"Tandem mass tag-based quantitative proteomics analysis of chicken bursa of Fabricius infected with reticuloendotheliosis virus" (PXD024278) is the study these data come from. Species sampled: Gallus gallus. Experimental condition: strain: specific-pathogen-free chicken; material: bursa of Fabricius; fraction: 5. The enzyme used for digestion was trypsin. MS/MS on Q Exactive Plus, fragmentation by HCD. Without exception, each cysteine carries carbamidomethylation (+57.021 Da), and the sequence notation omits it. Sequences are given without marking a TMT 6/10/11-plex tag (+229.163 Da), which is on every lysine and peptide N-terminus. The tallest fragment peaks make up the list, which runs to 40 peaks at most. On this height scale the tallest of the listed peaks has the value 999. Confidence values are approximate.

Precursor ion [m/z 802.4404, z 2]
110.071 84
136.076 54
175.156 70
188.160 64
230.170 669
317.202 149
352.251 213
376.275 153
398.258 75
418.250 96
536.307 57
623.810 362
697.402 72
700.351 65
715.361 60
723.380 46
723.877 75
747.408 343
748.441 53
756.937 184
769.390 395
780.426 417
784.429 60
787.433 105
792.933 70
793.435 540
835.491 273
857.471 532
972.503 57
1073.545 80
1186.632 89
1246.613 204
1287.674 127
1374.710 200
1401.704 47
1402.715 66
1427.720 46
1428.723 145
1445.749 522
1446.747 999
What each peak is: [(230.170, "whole tag"), (317.202, "b1"), (376.275, "y1"), (418.250, "b2"), (536.307, "y2"), (769.390, "b5"), (793.435, "precursor-H2O(2+)"), (835.491, "y5"), (972.503, "y6"), (1073.545, "y7"), (1186.632, "y8"), (1287.674, "y9")]
Putative peptide: STLTDSLVCK, carrying a sodium ion in place of a proton (+21.982 Da) at an undetermined site (confidence 90%)
Protein match: Elongation factor 2 (EEF2, Q90705)
Residues: 33-42
Species: Gallus gallus